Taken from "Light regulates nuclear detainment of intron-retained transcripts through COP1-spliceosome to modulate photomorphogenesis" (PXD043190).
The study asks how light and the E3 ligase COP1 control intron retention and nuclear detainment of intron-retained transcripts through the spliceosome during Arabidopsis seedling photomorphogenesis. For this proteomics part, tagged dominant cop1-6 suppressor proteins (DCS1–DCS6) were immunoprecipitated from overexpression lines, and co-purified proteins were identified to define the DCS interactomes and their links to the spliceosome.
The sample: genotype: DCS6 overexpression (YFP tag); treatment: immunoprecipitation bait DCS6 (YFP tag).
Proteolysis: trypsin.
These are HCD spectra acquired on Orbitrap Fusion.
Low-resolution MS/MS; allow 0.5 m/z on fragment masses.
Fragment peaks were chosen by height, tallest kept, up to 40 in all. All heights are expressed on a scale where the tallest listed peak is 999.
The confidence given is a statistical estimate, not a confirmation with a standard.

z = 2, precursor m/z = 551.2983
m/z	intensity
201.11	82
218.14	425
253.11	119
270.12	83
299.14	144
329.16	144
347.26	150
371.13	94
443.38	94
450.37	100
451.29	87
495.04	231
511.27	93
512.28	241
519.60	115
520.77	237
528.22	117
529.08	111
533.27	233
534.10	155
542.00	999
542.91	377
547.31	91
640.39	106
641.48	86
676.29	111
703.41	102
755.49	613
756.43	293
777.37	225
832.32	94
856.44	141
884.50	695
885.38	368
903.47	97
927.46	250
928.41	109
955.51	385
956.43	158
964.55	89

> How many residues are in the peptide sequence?
Residues: 9.

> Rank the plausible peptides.
LREIQDEAK
Estimated probability: 0.99

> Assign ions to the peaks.
precursor-H2O++ = 542.00; b7+ = 884.50; b6+ = 755.49; y2+ = 218.14; b8+ = 955.51; b7+ isotope = 885.38; b6+ isotope = 756.43; b4+ = 512.28; y8++ = 495.04; b8+ isotope = 956.43; y3+ = 347.26; a7+ = 856.44; b2-NH3+ = 253.11; b5+ = 640.39; y6+ = 703.41; y7+ = 832.32; b2+ = 270.12; y2-NH3+ = 201.11

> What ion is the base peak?
m/z 542.00 is due to precursor-H2O++, that is, the whole peptide after loss of water.